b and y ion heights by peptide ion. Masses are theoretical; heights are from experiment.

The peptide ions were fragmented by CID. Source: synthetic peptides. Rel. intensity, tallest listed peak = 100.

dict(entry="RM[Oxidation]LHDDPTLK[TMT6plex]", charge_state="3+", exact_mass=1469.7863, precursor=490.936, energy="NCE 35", mass_to_charge=[277.647, 335.160, 344.234, 376.276, 392.674, 401.747, 417.228, 441.200, 459.261, 527.790, 548.266, 554.287, 584.332, 590.407, 657.850, 669.314, 687.460, 784.341, 802.487], I=[5.0, 18.0, 59.0, 35.0, 100.0, 5.0, 2.0, 12.0, 5.0, 2.0, 7.0, 4.0, 1.0, 11.0, 2.0, 11.0, 54.0, 32.0, 3.0], label=["b4^2+", "b5^2+", "y4^2+", "y1", "b6^2+", "y5^2+", "b3", "b7^2+", "y6^2+", "y7^2+", "b9^2+", "b4", "y8^2+", "y3", "y9^2+", "b5", "y4", "b6", "y5"])

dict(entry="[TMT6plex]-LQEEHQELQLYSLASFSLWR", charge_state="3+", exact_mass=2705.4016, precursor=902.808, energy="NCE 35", mass_to_charge=[343.254, 361.198, 398.211, 433.730, 433.732, 471.313, 474.282, 490.272, 497.761, 561.314, 562.283, 600.355, 615.319, 618.825, 671.861, 682.854, 708.383, 729.398, 735.891, 739.396, 792.433, 795.415, 820.928, 856.954, 864.444, 866.452, 920.983, 920.986, 956.504, 979.536, 989.513, 994.516, 1000.020, 1054.034, 1066.568, 1073.555, 1117.071, 1118.555, 1123.558, 1173.613, 1182.585, 1229.631, 1236.642, 1266.652, 1342.715, 1364.701, 1470.774, 1477.785, 1583.858, 1712.901], I=[8.5, 6.1, 8.5, 7.3, 2.4, 6.1, 9.8, 3.7, 18.3, 18.3, 39.0, 9.8, 2.4, 23.2, 4.9, 100.0, 17.1, 11.0, 6.1, 56.1, 4.9, 35.4, 47.6, 17.1, 23.2, 72.0, 7.3, 4.9, 35.4, 12.2, 4.9, 6.1, 13.4, 3.7, 28.1, 7.3, 11.0, 4.9, 3.7, 7.3, 2.4, 32.9, 6.1, 11.0, 20.7, 3.7, 7.3, 2.4, 1.2, 1.2], label=["b1", "y2", "y6^2+", "y7^2+", "b5^2+", "b2", "y3", "y8^2+", "b6^2+", "y4", "b7^2+", "b3", "y10^2+", "b8^2+", "y11^2+", "b9^2+", "y5", "b4", "y12^2+", "b10^2+", "y13^2+", "y6", "b11^2+", "y14^2+", "b12^2+", "y7", "y15^2+", "b13^2+", "b14^2+", "y8", "y16^2+", "b6", "b15^2+", "y17^2+", "y9", "b16^2+", "b17^2+", "y18^2+", "b7", "b18^2+", "y19^2+", "y10", "b8", "b19^2+", "y11", "b9", "y12", "b10", "y13", "y14"])

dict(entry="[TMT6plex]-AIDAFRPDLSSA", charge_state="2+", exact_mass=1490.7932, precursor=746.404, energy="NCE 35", mass_to_charge=[301.207, 414.291, 452.266, 482.248, 492.230, 500.793, 529.318, 539.762, 558.306, 589.283, 596.304, 600.355, 614.848, 658.364, 701.880, 747.424, 892.452, 903.525, 963.489, 1078.516, 1115.605, 1191.600], I=[11.0, 9.0, 11.0, 1.0, 1.0, 2.0, 74.0, 1.0, 100.0, 8.0, 2.0, 13.0, 15.0, 12.0, 22.0, 1.0, 8.0, 9.0, 85.0, 15.0, 1.0, 14.0], label=["b1", "b2", "b6^2+", "y9^2+", "y5", "b7^2+", "b3", "y10^2+", "b8^2+", "y6", "y11^2+", "b4", "b9^2+", "b10^2+", "b11^2+", "b5", "y8", "b6", "y9", "y10", "b8", "y11"])

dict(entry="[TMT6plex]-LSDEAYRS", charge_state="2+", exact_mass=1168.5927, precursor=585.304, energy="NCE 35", mass_to_charge=[248.629, 262.151, 343.254, 425.214, 430.286, 496.251, 532.782, 545.313, 625.294, 674.356, 740.321, 745.393, 827.353, 908.456], I=[1.0, 1.0, 9.0, 2.0, 5.0, 35.0, 50.0, 100.0, 80.0, 34.0, 5.0, 37.0, 19.0, 17.0], label=["y4^2+", "y2", "b1", "y3", "b2", "y4", "b7^2+", "b3", "y5", "b4", "y6", "b5", "y7", "b6"])

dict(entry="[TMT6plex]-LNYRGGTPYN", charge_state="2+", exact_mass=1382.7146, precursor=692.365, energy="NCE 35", mass_to_charge=[296.124, 343.254, 393.177, 417.245, 445.756, 457.297, 494.225, 496.280, 544.806, 608.267, 620.361, 626.338, 764.369, 776.462, 833.483, 890.505, 927.432, 991.552, 1041.475], I=[3.3, 11.7, 13.3, 3.3, 5.0, 6.7, 1.7, 18.3, 6.7, 5.0, 5.0, 100.0, 1.7, 8.3, 1.7, 3.3, 6.7, 15.0, 16.7], label=["y2", "b1", "y3", "b5^2+", "b6^2+", "b2", "y4", "b7^2+", "b8^2+", "y6", "b3", "b9^2+", "y7", "b4", "b5", "b6", "y8", "b7", "y9"])

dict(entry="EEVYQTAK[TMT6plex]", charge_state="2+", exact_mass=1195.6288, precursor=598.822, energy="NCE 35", mass_to_charge=[259.092, 338.713, 358.161, 376.276, 420.245, 447.313, 469.779, 521.224, 534.300, 548.361, 649.283, 676.419, 750.330, 821.368, 839.482, 938.551], I=[12.0, 5.0, 18.0, 90.0, 21.0, 80.0, 20.0, 21.0, 2.0, 100.0, 27.0, 41.0, 21.0, 28.0, 35.0, 8.0], label=["b2", "y4^2+", "b3", "y1", "y5^2+", "y2", "y6^2+", "b4", "y7^2+", "y3", "b5", "y4", "b6", "b7", "y5", "y6"])

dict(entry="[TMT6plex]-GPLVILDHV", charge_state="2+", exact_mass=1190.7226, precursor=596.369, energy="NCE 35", mass_to_charge=[255.145, 287.192, 348.208, 370.172, 483.256, 497.328, 537.829, 695.409, 709.481, 822.565, 905.545, 937.592], I=[19.0, 2.0, 1.0, 10.0, 8.0, 18.0, 100.0, 1.0, 33.0, 30.0, 1.0, 89.0], label=["y2", "b1", "y6^2+", "y3", "y4", "b3", "b8^2+", "y6", "b5", "b6", "y8", "b7"])

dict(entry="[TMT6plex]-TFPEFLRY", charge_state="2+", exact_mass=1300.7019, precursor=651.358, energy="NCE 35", mass_to_charge=[331.218, 338.182, 412.719, 451.266, 478.286, 486.253, 560.821, 575.339, 598.335, 704.382, 727.377, 824.430, 851.450, 964.534, 971.499], I=[22.0, 3.0, 2.0, 4.0, 34.0, 2.0, 100.0, 1.0, 66.0, 82.0, 3.0, 54.0, 44.0, 28.0, 34.0], label=["b1", "y2", "y6^2+", "y3", "b2", "y7^2+", "b7^2+", "b3", "y4", "b4", "y5", "y6", "b5", "b6", "y7"])

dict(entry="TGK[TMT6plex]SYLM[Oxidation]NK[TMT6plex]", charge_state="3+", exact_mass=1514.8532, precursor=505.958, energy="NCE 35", mass_to_charge=[245.663, 319.181, 375.723, 376.276, 383.718, 440.260, 457.254, 490.319, 513.778, 516.334, 570.800, 603.366, 637.354, 679.399, 707.910, 750.438, 766.430, 879.514], I=[1.5, 25.8, 37.9, 63.6, 9.1, 18.2, 18.2, 100.0, 3.0, 21.2, 10.6, 12.1, 65.1, 10.6, 1.5, 24.2, 27.3, 10.6], label=["y2^2+", "y3^2+", "y4^2+", "y1", "b5^2+", "b6^2+", "y5^2+", "y2", "b7^2+", "b3", "b8^2+", "b4", "y3", "y7^2+", "y8^2+", "y4", "b5", "b6"])

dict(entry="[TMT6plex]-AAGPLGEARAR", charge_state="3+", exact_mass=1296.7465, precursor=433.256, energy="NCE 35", mass_to_charge=[175.119, 201.632, 237.151, 246.156, 301.207, 330.183, 372.244, 386.725, 402.257, 429.266, 435.251, 463.762, 473.294, 499.281, 526.319, 526.806, 562.325, 602.337, 639.403, 659.358, 696.424, 772.442, 825.467], I=[13.0, 2.0, 100.0, 9.0, 10.0, 7.0, 24.0, 3.0, 7.0, 23.0, 1.0, 9.0, 9.0, 22.0, 8.0, 33.0, 28.0, 2.0, 13.0, 9.0, 9.0, 1.0, 29.0], label=["y1", "y3^2+", "y4^2+", "y2", "b1", "y6^2+", "b2", "y7^2+", "y3", "b3", "y8^2+", "y9^2+", "y4", "y10^2+", "b4", "b9^2+", "b10^2+", "y5", "b5", "y6", "b6", "y7", "b7"])

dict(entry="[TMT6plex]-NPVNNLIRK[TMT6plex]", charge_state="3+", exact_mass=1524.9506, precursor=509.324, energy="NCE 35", mass_to_charge=[188.642, 323.234, 344.213, 376.276, 379.776, 436.798, 441.266, 493.819, 532.377, 540.334, 543.353, 575.848, 591.880, 654.377, 768.420, 881.504, 994.588], I=[2.6, 1.3, 31.2, 23.4, 6.5, 3.9, 6.5, 13.0, 1.3, 13.0, 2.6, 10.4, 100.0, 7.8, 16.9, 6.5, 1.3], label=["y1^2+", "y3^2+", "b1", "y1", "y4^2+", "y5^2+", "b2", "y6^2+", "y2", "b3", "y7^2+", "b8^2+", "y8^2+", "b4", "b5", "b6", "b7"])